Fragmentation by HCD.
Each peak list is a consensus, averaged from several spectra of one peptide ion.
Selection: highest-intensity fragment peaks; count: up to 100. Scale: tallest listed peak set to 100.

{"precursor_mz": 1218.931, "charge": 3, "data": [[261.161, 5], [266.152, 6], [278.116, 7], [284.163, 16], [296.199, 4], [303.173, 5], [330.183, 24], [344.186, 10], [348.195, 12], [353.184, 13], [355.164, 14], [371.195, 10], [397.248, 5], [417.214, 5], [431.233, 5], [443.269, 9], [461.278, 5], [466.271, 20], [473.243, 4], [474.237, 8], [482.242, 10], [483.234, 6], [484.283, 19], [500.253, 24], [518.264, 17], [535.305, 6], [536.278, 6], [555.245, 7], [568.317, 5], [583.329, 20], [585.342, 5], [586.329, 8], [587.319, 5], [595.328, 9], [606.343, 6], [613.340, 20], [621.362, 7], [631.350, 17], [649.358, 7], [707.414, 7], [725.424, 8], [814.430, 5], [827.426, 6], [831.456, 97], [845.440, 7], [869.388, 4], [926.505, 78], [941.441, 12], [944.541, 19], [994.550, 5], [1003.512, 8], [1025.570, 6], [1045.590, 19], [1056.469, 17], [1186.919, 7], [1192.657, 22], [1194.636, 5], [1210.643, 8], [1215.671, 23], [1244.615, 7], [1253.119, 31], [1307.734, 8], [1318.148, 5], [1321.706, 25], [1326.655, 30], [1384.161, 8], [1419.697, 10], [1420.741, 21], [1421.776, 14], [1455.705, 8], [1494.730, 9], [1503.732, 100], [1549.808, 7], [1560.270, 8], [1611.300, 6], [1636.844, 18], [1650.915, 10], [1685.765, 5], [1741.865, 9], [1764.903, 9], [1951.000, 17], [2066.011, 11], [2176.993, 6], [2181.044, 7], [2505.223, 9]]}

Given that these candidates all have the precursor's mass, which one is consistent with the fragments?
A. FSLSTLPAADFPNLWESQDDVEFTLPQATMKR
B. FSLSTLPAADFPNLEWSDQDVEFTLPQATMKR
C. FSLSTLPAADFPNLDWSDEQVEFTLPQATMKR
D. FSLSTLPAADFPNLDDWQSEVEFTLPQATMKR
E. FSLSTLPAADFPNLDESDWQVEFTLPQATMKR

Answer D: FSLSTLPAADFPNLDDWQSEVEFTLPQATMKR.

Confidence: 0.99
Ion assignments: 535.31 y4; 606.34 y5; 831.46 y7; 944.54 y8; 1045.59 y9; 1192.66 y10; 1321.71 y11; 1549.81 y13; 1636.84 y14; 1764.90 y15; 1951.00 y16; 2066.01 y17; 2181.04 y18; 2505.22 y21; 1253.12 y21++; 1326.66 y22++; 1384.16 y23++; 1419.70 y24++; 1503.73 y26++; 1560.27 y27++; 348.20 b3; 536.28 b5; 649.36 b6; 1003.51 b10; 814.43 y7-NH3; 1244.62 y21-NH3++; 1318.15 y22-NH3++; 1494.73 y26-H2O++; 330.18 b3-H2O; 417.21 b4-H2O; 518.26 b5-H2O; 631.35 b6-H2O; 621.36 a6; 355.16 internal-PAAD; 555.25 internal-PNLDD